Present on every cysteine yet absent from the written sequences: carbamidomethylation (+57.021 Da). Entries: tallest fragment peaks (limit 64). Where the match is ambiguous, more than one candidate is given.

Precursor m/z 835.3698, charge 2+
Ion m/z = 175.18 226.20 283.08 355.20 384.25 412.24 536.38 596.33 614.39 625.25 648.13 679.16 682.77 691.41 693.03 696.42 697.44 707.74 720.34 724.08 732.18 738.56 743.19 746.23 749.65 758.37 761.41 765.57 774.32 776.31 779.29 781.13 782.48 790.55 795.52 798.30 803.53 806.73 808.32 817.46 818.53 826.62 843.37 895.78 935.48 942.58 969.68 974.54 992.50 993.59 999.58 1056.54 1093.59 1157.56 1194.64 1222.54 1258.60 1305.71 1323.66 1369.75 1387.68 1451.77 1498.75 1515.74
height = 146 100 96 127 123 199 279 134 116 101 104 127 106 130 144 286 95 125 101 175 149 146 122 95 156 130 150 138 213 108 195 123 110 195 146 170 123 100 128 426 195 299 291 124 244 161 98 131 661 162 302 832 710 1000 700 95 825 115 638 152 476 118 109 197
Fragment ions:
  175.18 y1
  283.08 b3
  384.25 a4
  412.24 b4
  536.38 y4
  596.33 b6-H2O
  614.39 b6
  696.42 y5
  697.44 y5 iso1
  758.37 y13++
  826.62 precursor-H2O++
  843.37 y6
  942.58 y7
  974.54 b10
  999.58 y8
  1056.54 y9
  1157.56 y10
  1258.60 y11
  1387.68 y12
  1498.75 y13-NH3
  1515.74 y13
Assignment: GPQETTGGVM(ox)CPTYR 99%
Precursor error: +0.9 ppm | Intensity explained: 43% | Cleavages seen: 11 of 14 | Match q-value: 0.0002 | Measured neutral mass: 1668.725 Da

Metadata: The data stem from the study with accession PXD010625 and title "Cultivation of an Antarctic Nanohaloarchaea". Experimental condition: run type: fraction series; organism: Candidatus Nanohaloarchaeum antarcticus with Halorubrum lacusprofundi (enrichment co-culture); material: cells (whole cell protein extract); extract: SDS-PAGE gel slice, in-gel trypsin digest; fraction: gel slice 95-175 kDa. Peptides were generated by digestion with trypsin. Instrument = Orbitrap Fusion Lumos. Expect fragment mass errors of up to 0.5 m/z.